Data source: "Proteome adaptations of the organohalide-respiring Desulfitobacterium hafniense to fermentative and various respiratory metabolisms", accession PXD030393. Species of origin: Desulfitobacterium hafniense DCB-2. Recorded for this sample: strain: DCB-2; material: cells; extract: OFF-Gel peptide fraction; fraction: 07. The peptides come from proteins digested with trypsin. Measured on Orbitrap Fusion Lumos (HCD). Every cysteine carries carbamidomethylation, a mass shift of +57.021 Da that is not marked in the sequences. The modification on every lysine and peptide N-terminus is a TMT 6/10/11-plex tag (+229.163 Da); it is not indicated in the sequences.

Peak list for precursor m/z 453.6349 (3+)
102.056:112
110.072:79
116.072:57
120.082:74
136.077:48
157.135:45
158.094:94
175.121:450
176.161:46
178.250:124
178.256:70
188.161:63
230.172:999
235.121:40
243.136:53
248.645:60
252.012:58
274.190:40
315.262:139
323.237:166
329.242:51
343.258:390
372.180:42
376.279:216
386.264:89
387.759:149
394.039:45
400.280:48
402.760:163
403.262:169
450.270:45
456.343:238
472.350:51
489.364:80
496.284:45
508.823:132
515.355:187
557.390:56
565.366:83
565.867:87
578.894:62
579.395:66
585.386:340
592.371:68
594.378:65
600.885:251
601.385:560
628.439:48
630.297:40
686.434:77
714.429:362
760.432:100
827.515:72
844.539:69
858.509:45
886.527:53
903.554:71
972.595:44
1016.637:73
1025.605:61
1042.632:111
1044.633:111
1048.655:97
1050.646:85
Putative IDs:
#1 IIEEIKR | 75%
#2 LLEELRK | 15%
#3 LIEEIKR | 5%
Fragment matches (first sequence):
- E immonium, 102.06
- y1-17, 158.09
- y1, 175.12
- intact tag, 230.17
- a1, 315.26
- y3^2, 323.24
- b1, 343.26
- internal-IEE, 372.18
- y4^2, 387.76
- b2, 456.34
- y6^2, 508.82
- y2-17, 515.36
- a3, 557.39
- b3, 585.39
- y3-17, 628.44
- a4, 686.43
- b4, 714.43
- b5, 827.52
- y5-17, 886.53
- y5, 903.55
- y6, 1016.64